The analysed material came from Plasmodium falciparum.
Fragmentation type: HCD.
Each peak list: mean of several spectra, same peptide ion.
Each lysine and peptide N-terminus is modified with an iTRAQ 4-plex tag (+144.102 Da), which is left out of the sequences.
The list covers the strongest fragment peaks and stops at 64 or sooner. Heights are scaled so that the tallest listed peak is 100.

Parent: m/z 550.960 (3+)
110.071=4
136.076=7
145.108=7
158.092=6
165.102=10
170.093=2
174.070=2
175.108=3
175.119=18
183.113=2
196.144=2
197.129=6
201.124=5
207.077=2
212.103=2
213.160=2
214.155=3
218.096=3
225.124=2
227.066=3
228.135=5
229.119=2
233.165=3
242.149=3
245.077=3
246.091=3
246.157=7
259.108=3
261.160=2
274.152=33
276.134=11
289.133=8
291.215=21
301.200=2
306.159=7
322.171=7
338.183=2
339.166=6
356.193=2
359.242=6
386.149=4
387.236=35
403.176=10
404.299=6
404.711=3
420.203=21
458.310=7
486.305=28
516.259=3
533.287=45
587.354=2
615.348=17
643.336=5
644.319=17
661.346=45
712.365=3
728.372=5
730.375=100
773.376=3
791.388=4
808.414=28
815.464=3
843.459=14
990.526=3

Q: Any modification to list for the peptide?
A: Nope.

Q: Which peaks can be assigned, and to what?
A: y1 +R 175.119; y2 +M 306.159; y3 +N 420.203; y4 +L 533.287; y5 +Q 661.346; y6 +F 808.414; y6²⁺ 404.711; b1 +E 274.152; b2 +I 387.236; b3 +V 486.305; b4 +E 615.348; b5 +D 730.375; b6 +I 843.459; b7 +F 990.526; y1-NH3 158.092; y2-NH3 289.133; y3-NH3 403.176; y4-NH3 516.259; y5-NH3 644.319; y6-NH3 791.388; b5-H2O 712.365; a1 246.157; a2 359.242; a3 458.310; a4 587.354; a6 815.464; int VE-CO 201.124; int IV 213.160; int QL-CO 214.155; int NM-CO 218.096; int ED-H2O 227.066; int LN 228.135; int VE 229.119; int IF-CO 233.165; int QL 242.149; int ED 245.077; int NM 246.091; int IF 261.160; int FQ 276.134; int QLN 356.193; whole tag 145.108

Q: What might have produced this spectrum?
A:
  EIVEDIFQLNMR: 99%

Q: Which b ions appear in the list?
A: b1, b2, b3, b4, b5, b6 and b7.

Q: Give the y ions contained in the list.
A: y1, y2, y3, y4, y5 and y6.

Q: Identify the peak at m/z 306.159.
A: The signal at m/z 306.159 corresponds to y2, namely the last 2 residues (MR), charge 1+.